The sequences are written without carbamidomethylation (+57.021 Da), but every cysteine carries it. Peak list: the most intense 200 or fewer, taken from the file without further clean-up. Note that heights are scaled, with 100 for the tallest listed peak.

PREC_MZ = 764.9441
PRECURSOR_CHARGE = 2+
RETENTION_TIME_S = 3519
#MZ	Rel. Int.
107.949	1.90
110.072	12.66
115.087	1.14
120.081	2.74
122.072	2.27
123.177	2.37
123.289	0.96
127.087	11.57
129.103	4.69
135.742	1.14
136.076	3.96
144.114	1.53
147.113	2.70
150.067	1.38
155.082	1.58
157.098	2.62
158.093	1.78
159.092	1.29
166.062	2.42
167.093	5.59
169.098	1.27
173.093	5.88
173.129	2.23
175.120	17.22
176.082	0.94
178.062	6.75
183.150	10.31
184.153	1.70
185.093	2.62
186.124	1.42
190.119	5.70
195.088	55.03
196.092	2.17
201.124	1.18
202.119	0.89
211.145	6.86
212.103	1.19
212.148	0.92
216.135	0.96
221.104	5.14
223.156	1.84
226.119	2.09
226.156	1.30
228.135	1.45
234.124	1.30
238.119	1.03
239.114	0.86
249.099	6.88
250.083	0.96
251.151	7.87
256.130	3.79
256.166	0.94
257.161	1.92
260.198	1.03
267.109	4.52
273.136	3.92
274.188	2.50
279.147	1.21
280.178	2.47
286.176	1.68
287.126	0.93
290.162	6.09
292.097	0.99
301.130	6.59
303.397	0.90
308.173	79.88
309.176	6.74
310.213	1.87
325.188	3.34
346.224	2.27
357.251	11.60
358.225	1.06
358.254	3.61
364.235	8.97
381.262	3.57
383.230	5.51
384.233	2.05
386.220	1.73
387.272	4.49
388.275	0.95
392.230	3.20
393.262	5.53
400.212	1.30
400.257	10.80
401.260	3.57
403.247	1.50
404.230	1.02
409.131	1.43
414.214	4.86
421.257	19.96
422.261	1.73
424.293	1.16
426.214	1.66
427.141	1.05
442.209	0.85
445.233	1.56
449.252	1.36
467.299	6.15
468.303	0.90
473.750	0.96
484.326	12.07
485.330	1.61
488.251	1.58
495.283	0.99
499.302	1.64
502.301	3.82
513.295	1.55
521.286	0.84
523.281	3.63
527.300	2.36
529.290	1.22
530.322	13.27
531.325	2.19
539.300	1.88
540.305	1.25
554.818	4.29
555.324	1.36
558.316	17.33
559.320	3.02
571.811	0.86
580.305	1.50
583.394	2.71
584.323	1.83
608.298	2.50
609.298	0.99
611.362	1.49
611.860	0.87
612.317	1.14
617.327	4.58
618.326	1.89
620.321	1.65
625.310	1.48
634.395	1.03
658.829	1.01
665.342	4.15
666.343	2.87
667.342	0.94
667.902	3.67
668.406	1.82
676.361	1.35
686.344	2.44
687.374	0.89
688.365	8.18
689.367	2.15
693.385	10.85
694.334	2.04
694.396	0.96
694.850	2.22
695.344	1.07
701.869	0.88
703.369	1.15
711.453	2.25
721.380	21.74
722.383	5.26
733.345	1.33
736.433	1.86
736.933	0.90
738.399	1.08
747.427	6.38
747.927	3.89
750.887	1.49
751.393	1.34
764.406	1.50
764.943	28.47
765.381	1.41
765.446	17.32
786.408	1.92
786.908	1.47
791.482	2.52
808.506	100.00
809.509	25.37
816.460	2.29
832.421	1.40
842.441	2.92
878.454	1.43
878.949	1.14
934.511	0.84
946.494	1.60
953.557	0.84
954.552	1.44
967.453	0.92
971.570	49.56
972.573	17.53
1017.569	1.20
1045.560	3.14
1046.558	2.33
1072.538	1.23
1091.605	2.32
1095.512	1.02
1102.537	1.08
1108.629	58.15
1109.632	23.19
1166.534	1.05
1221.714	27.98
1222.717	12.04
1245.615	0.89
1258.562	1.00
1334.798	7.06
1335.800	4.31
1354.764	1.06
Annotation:
175.120,y1
274.188,y2
387.272,y3
484.326,y4
583.394,y5
711.453,y6
808.506,y7
971.570,y8
1108.629,y9
554.818,y9++
1221.714,y10
611.362,y10++
1334.798,y11
667.902,y11++
736.433,y12++
195.088,b2
308.173,b3
421.257,b4
558.316,b5
721.380,b6
946.494,b8
473.750,b8++
1045.560,b9
523.281,b9++
571.811,b10++
1354.764,b12
158.093,y1-NH3
257.161,y2-NH3
467.299,y4-NH3
791.482,y7-NH3
954.552,y8-NH3
1091.605,y9-NH3
290.162,b3-H2O
403.247,b4-H2O
703.369,b6-H2O
167.093,a2
280.178,a3
393.262,a4
530.322,a5
693.385,a6
1017.569,a9
764.943,p++
183.150,int. PL-CO
211.145,int. PL
223.156,int. HL-CO
226.119,int. PQ
228.135,int. QV
251.151,int. HL
273.136,int. HY-CO
301.130,int. HY
310.213,int. VPL
325.188,int. PQV
364.235,int. HLL
414.214,int. LHY
488.251,int. YPQV
527.300,int. LLHY
634.395,int. PQVPLV
110.072,immonium H
136.076,immonium Y
184.153,int. PL-CO iso1
196.092,b2 iso1
212.148,int. PL iso1
309.176,b3 iso1
388.275,y3 iso1
422.261,b4 iso1
468.303,y4-NH3 iso1
485.330,y4 iso1
531.325,a5 iso1
555.324,y9++ iso1
559.320,b5 iso1
611.860,y10++ iso1
668.406,y11++ iso1
722.383,b6 iso1
736.933,y12++ iso1
765.446,p++ iso1
809.509,y7 iso1
972.573,y8 iso1
1046.558,b9 iso1
1109.632,y9 iso1
1222.717,y10 iso1
1335.800,y11 iso1
Best hit: GHLLHYPQVPLVR (prob. 99%)
PTMs: none | Formula: C72H113N21O16 | Theoretical neutral mass: 1527.8674 Da | Precursor mass error: +4.1 ppm | Bonds covered: 12 of 12 | Residues the ladder does not order: none

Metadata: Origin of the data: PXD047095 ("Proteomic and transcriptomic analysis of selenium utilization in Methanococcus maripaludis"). The sample originates from Methanococcus maripaludis. Sample details: strain: JJ (DSM 2067); genome: CP026606; material: cells; medium: McSe medium. Enzyme used for proteolysis: trypsin. Acquired on Q Exactive with HCD.